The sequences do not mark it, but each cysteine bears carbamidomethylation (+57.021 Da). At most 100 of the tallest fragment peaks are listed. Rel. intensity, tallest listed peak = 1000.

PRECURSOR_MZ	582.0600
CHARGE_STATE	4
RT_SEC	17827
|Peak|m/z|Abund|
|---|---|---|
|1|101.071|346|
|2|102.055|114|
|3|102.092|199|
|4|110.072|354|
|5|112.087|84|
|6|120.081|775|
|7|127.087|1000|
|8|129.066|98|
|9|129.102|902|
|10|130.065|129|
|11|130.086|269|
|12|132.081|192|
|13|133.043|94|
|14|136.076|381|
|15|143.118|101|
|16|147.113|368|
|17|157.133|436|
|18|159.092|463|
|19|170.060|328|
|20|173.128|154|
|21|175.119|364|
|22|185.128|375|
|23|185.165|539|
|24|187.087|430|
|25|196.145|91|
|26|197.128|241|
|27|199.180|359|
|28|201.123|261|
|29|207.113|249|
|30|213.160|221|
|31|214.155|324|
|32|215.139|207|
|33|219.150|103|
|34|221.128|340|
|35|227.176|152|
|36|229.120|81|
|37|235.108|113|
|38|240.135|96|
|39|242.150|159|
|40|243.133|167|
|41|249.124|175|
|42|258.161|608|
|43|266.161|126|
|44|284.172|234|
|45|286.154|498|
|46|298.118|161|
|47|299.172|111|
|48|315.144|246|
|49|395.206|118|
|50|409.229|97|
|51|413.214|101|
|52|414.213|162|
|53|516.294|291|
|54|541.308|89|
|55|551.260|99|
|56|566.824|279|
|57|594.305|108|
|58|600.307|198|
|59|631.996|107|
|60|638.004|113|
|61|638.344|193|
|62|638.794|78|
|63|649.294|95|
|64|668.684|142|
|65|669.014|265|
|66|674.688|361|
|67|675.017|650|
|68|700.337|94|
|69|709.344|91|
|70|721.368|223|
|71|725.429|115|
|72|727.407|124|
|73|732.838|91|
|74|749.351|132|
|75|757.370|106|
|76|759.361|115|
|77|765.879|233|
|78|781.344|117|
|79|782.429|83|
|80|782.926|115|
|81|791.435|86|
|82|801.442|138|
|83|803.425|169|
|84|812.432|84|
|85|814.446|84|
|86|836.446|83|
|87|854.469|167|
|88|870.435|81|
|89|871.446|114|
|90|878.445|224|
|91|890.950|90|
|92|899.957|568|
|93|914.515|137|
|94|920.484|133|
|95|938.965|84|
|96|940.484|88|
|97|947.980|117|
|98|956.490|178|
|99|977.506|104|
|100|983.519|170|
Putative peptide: VWQIGCQTQKLEEALKEHK
How sure: 90%
Also possible: none close
Mods: only the fixed ones | Elemental formula: C102H165N29O31S | Theoretical neutral mass: 2324.1947 Da | Precursor mass error: +7.0 ppm | Share of listed intensity explained: 34% | Bonds covered: 13 of 18 | Source protein: Cilia- and flagella-associated protein 52 (CFAP52, Q8N1V2) | Residues: 443-461 | Species: Homo sapiens | Measured neutral mass: 2324.211 Da
Matched peaks: 101.071 (imm Q) | 102.055 (imm E) | 110.072 (imm H) | 129.102 (y1-H2O) | 130.086 (y1-NH3) | 133.043 (imm C(cam)) | 147.113 (y1) | 159.092 (imm W) | 207.113 (y3++) | 258.161 (a2) | 266.161 (y2-H2O) | 284.172 (y2) | 286.154 (b2) | 299.172 (internal-QIG) | 395.206 (y3-H2O) | 413.214 (y3) | 414.213 (b3) | 541.308 (y4) | 600.307 (y15+++) | 638.004 (y16+++) | 638.344 (b16+++) | 725.429 (y6) | 727.407 (y12++) | 782.429 (y13-H2O++) | 782.926 (y13-NH3++) | 791.435 (y13++) | 854.469 (y7) | 871.446 (y14++) | 890.950 (y15-H2O++) | 899.957 (y15++) | 956.490 (y16++) | 983.519 (y8)

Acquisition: The analysed material came from Homo sapiens. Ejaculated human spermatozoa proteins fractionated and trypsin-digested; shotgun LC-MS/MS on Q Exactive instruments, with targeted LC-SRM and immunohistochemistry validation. Conditions of this sample: material: ejaculated spermatozoa. Protease used: trypsin. Precursor fragmentation: HCD.